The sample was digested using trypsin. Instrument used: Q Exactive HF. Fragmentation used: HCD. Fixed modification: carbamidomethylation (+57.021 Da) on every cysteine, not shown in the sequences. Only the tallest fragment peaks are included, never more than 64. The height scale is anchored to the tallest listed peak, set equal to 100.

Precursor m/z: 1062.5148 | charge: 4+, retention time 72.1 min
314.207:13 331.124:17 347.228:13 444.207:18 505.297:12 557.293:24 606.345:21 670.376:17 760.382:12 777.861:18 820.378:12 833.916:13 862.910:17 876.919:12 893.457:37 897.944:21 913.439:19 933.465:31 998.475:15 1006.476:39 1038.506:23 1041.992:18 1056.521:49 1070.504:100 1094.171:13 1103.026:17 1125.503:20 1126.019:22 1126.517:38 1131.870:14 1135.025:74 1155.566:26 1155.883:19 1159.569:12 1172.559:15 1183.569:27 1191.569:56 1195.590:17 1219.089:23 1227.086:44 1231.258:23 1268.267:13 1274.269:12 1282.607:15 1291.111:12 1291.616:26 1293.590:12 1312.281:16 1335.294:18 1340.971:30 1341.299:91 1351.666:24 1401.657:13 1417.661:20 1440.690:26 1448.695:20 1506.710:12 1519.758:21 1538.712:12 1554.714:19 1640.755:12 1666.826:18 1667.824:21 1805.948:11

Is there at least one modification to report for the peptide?
Yes, the peptide bears oxidation on M28.

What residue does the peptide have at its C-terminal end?
K (lysine).

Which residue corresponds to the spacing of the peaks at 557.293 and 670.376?
Peak-to-peak difference 113.083; matches leucine or isoleucine (L/I), residue mass 113.084.

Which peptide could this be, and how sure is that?
1. LLSDQLNAIMHDPAFQALEGAWTGLHDM[+15.9949]VYGTETGTSLK [0.99]

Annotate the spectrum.
347.228 y3; 505.297 y5; 606.345 y6; 893.457 y9; 1056.521 y10; 1417.661 y13; 1554.714 y14; 777.861 y14++; 862.910 y16++; 913.439 y17++; 1006.476 y18++; 1041.992 y19++; 1070.504 y20++; 1135.025 y21++; 1191.569 y22++; 1227.086 y23++; 1291.111 y24++; 1340.971 y37+++; 314.207 b3; 557.293 b5; 670.376 b6; 1351.666 b12; 1519.758 b14; 760.382 b14++; 1666.826 b15; 833.916 b15++; 897.944 b16++; 933.465 b17++; 1038.506 y10-H2O; 1103.026 y21-CH4SO++; 1126.019 y21-H2O++; 1126.517 y21-NH3++; 1159.569 y22-CH4SO++; 1282.607 y24-NH3++; 331.124 internal SDQ; 444.207 internal LSDQ; 1291.616 y24++ iso1; 1341.299 y37+++ iso1; 1667.824 b15 iso1

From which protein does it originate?
Type VI secretion system contractile sheath large subunit (tssC, Q0JYF9), residues 86 to 124.